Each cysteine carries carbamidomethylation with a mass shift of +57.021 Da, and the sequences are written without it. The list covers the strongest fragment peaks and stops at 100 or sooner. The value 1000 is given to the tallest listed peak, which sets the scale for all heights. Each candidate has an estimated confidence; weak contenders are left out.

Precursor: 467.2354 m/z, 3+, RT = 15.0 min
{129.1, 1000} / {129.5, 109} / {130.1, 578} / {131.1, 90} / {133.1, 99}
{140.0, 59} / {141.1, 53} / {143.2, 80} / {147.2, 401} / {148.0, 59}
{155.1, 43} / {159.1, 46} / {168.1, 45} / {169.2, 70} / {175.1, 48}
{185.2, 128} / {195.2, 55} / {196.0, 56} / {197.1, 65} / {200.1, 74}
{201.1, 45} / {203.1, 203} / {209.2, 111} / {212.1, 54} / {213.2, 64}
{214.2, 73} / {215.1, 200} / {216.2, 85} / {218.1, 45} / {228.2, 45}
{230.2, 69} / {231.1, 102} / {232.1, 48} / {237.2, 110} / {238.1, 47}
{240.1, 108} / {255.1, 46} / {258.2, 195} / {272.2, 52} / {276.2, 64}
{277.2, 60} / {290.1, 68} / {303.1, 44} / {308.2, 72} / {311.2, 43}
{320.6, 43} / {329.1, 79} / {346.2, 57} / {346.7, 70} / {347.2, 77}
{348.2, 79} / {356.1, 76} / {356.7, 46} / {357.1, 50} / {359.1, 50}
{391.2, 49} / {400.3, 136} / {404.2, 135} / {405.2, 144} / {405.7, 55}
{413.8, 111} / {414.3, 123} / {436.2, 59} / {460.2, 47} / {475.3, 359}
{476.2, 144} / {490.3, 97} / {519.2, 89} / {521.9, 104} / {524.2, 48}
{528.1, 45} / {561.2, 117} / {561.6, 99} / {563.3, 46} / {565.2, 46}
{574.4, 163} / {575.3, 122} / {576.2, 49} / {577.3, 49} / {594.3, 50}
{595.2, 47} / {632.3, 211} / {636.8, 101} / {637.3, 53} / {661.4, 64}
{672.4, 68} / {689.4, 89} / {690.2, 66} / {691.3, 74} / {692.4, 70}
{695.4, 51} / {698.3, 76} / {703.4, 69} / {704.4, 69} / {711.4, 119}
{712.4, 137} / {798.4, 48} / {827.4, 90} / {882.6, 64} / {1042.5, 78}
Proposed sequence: KTECGIHVAGAEK
How sure: confident
Other candidates: none
PTMs: only the fixed ones
Error: -5.8 ppm
Share of listed intensity explained: 33%
Backbone bonds with an ion: 10 of 12
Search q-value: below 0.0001
From protein: Thioredoxin domain-containing protein (AB1Y20_000819, A0AB34K6I6)
Species: Prymnesium parvum
Observed mass: 1398.684 Da
Fragment matches: y1-H2O+ (129.1); y1+ (147.2); y5+ (475.3); y2-H2O+ (258.2); y6+ (574.4); b7-NH3++ or b7-H2O++ (405.2); y5+ isotope (476.2); y4+ (404.2); y7+ (711.4); b7++ (413.8); b4+ (519.2); b6+ (689.4); y3-H2O+ (329.1); y3+ (347.2); b2+ (230.2); y2+ (276.2); b3+ (359.1)

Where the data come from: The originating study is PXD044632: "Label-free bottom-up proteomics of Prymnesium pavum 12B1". The sample originates from Prymnesium parvum. Recorded for this sample: strain: 12B1; material: lyophilized cell pellet; extract: tryptic peptides (urea/SDS lysate). Proteolysis: trypsin. Spectra were acquired by HCD fragmentation; the instrument was Orbitrap Fusion. MS2 resolution: low (0.5 m/z tolerance).